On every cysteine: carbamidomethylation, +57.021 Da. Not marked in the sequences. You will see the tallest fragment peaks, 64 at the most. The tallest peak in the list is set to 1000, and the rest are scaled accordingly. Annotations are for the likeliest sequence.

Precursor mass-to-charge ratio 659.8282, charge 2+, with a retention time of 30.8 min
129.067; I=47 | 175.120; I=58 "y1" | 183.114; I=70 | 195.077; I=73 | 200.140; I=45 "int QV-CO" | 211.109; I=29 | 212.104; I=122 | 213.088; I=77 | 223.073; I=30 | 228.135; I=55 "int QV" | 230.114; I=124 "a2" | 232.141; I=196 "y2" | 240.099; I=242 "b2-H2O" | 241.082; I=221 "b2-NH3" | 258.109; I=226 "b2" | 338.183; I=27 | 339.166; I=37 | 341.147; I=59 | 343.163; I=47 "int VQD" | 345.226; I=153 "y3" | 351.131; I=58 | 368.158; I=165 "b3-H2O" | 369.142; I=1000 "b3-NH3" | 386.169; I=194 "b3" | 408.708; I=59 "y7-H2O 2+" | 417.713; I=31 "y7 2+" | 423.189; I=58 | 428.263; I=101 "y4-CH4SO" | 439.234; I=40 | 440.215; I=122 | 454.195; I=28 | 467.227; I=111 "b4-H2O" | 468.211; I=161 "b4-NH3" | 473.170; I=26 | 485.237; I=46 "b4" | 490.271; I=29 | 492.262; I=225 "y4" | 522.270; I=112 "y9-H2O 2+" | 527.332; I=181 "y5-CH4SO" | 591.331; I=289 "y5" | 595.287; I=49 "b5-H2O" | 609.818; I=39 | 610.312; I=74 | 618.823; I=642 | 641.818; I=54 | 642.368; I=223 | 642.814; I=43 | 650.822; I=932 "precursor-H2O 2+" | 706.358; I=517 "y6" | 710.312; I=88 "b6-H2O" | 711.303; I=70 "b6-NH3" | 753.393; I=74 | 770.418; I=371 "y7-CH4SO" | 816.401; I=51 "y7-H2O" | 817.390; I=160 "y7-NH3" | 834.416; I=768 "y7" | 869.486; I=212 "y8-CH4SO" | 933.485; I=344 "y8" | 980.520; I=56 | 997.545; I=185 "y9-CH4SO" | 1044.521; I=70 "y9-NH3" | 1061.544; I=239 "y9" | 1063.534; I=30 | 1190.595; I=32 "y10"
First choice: QEQVQDVM(ox)LGR
Confidence in the match: 99%
PTMs: oxidation on M8
Chemical formula: C53H91N17O20S
Theoretical neutral mass: 1317.6347 Da
Error: +5.4 ppm
Residues the ladder does not order: none

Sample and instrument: The biological source of the sample is Homo sapiens. Peptides were generated by digestion with trypsin. Fragment ions were generated by HCD.